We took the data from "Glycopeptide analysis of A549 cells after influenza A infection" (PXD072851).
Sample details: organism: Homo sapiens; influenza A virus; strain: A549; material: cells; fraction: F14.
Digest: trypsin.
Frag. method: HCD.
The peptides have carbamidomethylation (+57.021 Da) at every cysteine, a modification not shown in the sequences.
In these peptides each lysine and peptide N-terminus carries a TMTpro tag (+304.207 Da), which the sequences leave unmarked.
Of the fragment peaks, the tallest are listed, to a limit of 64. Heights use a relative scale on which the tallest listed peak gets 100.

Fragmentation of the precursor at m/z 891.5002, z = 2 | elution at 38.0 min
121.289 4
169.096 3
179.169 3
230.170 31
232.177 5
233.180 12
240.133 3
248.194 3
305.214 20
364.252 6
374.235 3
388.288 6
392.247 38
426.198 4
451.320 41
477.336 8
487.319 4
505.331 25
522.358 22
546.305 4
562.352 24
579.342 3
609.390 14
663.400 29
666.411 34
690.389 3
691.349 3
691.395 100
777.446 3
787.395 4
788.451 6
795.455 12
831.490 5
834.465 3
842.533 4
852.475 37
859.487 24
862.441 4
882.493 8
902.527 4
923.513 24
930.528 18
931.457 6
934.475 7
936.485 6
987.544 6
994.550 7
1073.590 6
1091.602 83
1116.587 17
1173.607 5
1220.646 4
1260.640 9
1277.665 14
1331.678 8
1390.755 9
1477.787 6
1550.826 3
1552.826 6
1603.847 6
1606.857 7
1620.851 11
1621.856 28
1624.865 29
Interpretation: SLGEPAAGEGSAK
P(correct): 99%
Calculated monoisotopic mass: 1780.9816 Da; Mass error: +2.4 ppm; Explained intensity: 77%; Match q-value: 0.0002; From protein: Ribonuclease P protein subunit p25 (RPP25, Q9BUL9); Protein positions: 172-184; Order not fixed by the main ion series: none
Peak assignments: 169.10 is int PA | 240.13 is int PAA | 305.21 is whole tag | 364.25 is a1 | 392.25 is b1 | 426.20 is int PAAGE | 451.32 is y1 | 477.34 is a2 | 487.32 is b2-H2O | 505.33 is b2 | 522.36 is y2 | 546.31 is y9(2+) | 562.35 is b3 | 609.39 is y3 | 663.40 is a4 | 666.41 is y4 | 691.40 is b4 | 777.45 is y5-H2O | 788.45 is b5 | 795.46 is y5 | 831.49 is a6 | 834.47 is y6-H2O | 852.48 is y6 | 859.49 is b6 | 882.49 is precursor-H2O(2+) | 902.53 is a7 | 923.51 is y7 | 930.53 is b7 | 987.54 is b8 | 994.55 is y8 | 1073.59 is y9-H2O | 1091.60 is y9 | 1116.59 is b9 | 1173.61 is b10 | 1220.65 is y10 | 1260.64 is b11 | 1277.67 is y11 | 1331.68 is b12 | 1390.76 is y12